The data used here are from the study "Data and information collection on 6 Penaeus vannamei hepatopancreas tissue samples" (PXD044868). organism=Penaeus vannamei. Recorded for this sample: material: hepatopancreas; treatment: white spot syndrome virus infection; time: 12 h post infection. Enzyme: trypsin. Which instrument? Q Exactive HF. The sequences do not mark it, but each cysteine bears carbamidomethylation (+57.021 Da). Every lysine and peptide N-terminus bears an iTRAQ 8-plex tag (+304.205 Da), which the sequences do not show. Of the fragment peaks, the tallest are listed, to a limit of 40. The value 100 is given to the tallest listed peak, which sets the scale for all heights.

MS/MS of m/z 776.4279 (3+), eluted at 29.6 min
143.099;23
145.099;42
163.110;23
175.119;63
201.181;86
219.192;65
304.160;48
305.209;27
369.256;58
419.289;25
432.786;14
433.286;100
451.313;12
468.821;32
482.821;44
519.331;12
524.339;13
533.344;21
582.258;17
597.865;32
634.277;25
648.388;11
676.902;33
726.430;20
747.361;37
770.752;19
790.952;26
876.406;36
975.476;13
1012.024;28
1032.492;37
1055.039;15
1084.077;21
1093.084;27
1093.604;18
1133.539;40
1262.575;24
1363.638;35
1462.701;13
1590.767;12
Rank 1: KQVTETGVELSNEER
Assignment confidence: near certain
Other possibilities: none found
Molecular formula: C84[13C]14H167N27[15N]2O35; Monoisotopic mass: 2326.2590 Da; Error: +1.2 ppm; Matched intensity: 63%; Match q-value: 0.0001
Assignments:
y1: 175.119
y2: 304.160
intact tag: 305.209
b1++: 369.256
b2++: 433.286
b3++: 482.821
b4-H2O++: 524.339
b4++: 533.344
b5++: 597.865
y5: 634.277
b6++: 648.388
b7++: 676.902
b8++: 726.430
y6: 747.361
parent-NH3+++: 770.752
b9++: 790.952
y7: 876.406
y8: 975.476
y9: 1032.492
y10: 1133.539
y11: 1262.575
y12: 1363.638
y13: 1462.701
y14: 1590.767